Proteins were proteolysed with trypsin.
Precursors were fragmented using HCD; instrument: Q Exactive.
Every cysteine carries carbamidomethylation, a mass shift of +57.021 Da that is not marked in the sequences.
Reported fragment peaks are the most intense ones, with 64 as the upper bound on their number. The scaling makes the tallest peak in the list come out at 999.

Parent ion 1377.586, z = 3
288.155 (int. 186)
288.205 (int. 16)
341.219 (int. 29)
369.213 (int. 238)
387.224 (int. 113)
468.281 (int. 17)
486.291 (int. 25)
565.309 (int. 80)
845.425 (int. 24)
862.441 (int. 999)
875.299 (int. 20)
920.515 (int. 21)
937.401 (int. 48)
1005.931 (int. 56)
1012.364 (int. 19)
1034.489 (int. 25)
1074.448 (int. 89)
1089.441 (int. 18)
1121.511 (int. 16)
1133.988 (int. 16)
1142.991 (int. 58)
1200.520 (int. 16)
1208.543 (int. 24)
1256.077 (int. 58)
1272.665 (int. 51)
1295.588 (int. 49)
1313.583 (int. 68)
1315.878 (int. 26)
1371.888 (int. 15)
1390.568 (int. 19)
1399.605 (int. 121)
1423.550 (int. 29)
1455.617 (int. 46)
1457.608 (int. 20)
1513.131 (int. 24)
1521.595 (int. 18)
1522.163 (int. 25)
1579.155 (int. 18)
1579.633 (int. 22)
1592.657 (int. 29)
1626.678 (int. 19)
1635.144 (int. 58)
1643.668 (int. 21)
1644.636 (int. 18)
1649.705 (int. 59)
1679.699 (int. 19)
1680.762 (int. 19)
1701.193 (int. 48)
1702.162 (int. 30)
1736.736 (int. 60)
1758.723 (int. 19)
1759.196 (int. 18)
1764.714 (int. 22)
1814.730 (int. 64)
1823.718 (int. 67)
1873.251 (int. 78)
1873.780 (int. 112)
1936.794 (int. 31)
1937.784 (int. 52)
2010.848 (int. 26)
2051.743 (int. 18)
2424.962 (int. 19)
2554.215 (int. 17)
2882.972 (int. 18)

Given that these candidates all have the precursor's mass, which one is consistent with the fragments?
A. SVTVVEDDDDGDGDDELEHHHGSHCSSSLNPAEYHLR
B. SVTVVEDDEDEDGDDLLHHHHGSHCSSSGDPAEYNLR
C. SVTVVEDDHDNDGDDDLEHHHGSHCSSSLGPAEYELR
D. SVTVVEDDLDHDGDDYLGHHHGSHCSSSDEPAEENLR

Option B: SVTVVEDDEDEDGDDLLHHHHGSHCSSSGDPAEYNLR.

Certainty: very strong
Labelled peaks:
288.155 b3
288.205 y2
369.213 b4-H2O
387.224 b4
468.281 b5-H2O
486.291 b5
565.309 y4
845.425 y7-NH3
862.441 y7
937.401 y17^2
1005.931 y18^2
1034.489 y9
1074.448 y19^2
1089.441 b10
1121.511 y10
1133.988 y20-H2O^2
1142.991 y20^2
1208.543 y11
1256.077 y22^2
1295.588 y12
1313.583 y23^2
1371.888 precursor-NH3^3
1390.568 b13
1399.605 y25^2
1455.617 y13
1513.131 y27-NH3^2
1579.155 y28^2
1592.657 y14
1635.144 b30^2
1643.668 y29^2
1679.699 y15
1701.193 y30^2
1736.736 y16
1758.723 y31^2
1814.730 y32-NH3^2
1873.780 y17
2010.848 y18